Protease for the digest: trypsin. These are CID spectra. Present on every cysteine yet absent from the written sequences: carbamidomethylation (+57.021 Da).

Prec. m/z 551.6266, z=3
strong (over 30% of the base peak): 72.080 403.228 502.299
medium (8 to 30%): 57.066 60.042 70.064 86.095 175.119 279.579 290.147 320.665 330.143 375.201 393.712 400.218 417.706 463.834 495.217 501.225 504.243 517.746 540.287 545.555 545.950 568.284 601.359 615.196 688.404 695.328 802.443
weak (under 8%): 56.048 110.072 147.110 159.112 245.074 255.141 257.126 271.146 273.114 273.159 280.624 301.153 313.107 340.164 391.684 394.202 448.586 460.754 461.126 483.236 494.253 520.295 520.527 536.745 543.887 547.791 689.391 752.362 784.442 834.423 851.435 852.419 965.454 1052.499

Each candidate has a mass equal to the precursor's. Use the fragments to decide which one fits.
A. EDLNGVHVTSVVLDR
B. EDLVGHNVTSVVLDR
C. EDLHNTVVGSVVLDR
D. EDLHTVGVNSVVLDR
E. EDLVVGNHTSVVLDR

Option D. Matching b and y ions: 10 for A, 10 for B, 11 for C, 15 for D and 10 for E.

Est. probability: 0.99
Matched peaks:
175.12 → y1
290.15 → y2
403.23 → y3
502.30 → y4
601.36 → y5
688.40 → y6
802.44 → y7
245.07 → b2
495.22 → b4
695.33 → b6
752.36 → b7
851.44 → b8
965.45 → b9
483.24 → b9 2+
1052.50 → b10
784.44 → y7-H2O
520.30 → y10-H2O 2+
517.75 → b10-H2O 2+
545.95 → prec-NH3 3+
301.15 → int(VNS)
400.22 → int(VNSV)
72.08 → immonium V
86.10 → immonium L/I
110.07 → immonium H